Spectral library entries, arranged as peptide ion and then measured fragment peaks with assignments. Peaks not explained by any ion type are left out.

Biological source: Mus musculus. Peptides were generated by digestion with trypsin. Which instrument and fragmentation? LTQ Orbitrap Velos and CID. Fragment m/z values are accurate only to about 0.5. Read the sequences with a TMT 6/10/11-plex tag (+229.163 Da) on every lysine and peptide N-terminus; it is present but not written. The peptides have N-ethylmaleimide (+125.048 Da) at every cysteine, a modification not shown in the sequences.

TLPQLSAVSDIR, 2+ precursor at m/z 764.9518
mz 288.15 abund 34.4 [y2]
mz 303.22 abund 3.5 [a1]
mz 331.26 abund 7.2 [b1]
mz 416.33 abund 3.1 [a2]
mz 426.30 abund 5.1 [b2-H2O]
mz 444.35 abund 15.6 [b2]
mz 589.47 abund 2.8 [y5]
mz 669.46 abund 4.5 [b4]
mz 756.04 abund 18.3 [p-H2O++]
mz 782.47 abund 3.2 [b5]
mz 869.51 abund 4.4 [b6]
mz 940.58 abund 4.5 [b7]
mz 941.57 abund 2.2 [b7 iso1]
mz 1039.56 abund 7.0 [b8]
mz 1040.67 abund 2.2 [b8 iso1]
mz 1085.52 abund 43.8 [y10]
mz 1086.62 abund 8.2 [y10 iso1]
mz 1126.73 abund 2.0 [b9]
mz 1198.59 abund 8.5 [y11]
mz 1199.67 abund 2.9 [y11 iso1]
mz 1223.63 abund 3.8 [b10-H2O]
mz 1241.62 abund 100.0 [b10]
mz 1242.70 abund 16.8 [b10 iso1]
mz 1354.79 abund 5.8 [b11]
Estimated probability: 99%

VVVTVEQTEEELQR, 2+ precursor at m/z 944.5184
mz 301.15 abund 8.3 [a1]
mz 329.19 abund 29.5 [b1]
mz 416.31 abund 13.1 [y3]
mz 428.38 abund 55.6 [b2]
mz 527.35 abund 35.6 [b3]
mz 528.39 abund 8.5 [b3 iso1]
mz 545.33 abund 17.1 [y4]
mz 610.45 abund 15.3 [b4-H2O]
mz 628.40 abund 36.3 [b4]
mz 629.28 abund 6.5 [b4 iso1]
mz 656.37 abund 6.3 [y5-H2O]
mz 674.34 abund 19.8 [y5]
mz 675.39 abund 7.2 [y5 iso1]
mz 699.46 abund 5.9 [a5]
mz 709.47 abund 26.8 [b5-H2O]
mz 727.44 abund 21.2 [b5]
mz 728.35 abund 7.5 [b5 iso1]
mz 803.24 abund 7.1 [y6]
mz 856.44 abund 33.3 [b6]
mz 857.53 abund 6.7 [b6 iso1]
mz 904.40 abund 13.8 [y7]
mz 905.38 abund 6.4 [y7 iso1]
mz 935.33 abund 17.7 [p-H2O++]
mz 984.54 abund 17.7 [b7]
mz 1032.44 abund 21.2 [y8]
mz 1085.51 abund 10.8 [b8]
mz 1086.60 abund 8.9 [b8 iso1]
mz 1143.49 abund 14.0 [y9-H2O]
mz 1161.49 abund 58.3 [y9]
mz 1162.45 abund 22.1 [y9 iso1]
mz 1196.69 abund 10.0 [b9-H2O]
mz 1214.64 abund 18.2 [b9]
mz 1215.83 abund 5.8 [b9 iso1]
mz 1260.50 abund 29.9 [y10]
mz 1261.58 abund 10.5 [y10 iso1]
mz 1343.62 abund 23.3 [b10 or y11-H2O]
mz 1361.59 abund 100.0 [y11]
mz 1362.66 abund 15.2 [y11 iso1]
mz 1444.71 abund 8.1 [a11]
mz 1460.71 abund 81.1 [y12]
mz 1461.71 abund 14.9 [y12 iso1]
mz 1472.79 abund 13.1 [b11]
mz 1559.63 abund 76.4 [y13]
mz 1560.65 abund 16.4 [y13 iso1]
mz 1585.89 abund 13.7 [b12]
mz 1713.76 abund 15.5 [b13]
mz 1714.86 abund 5.9 [b13 iso1]
Estimated probability: 99%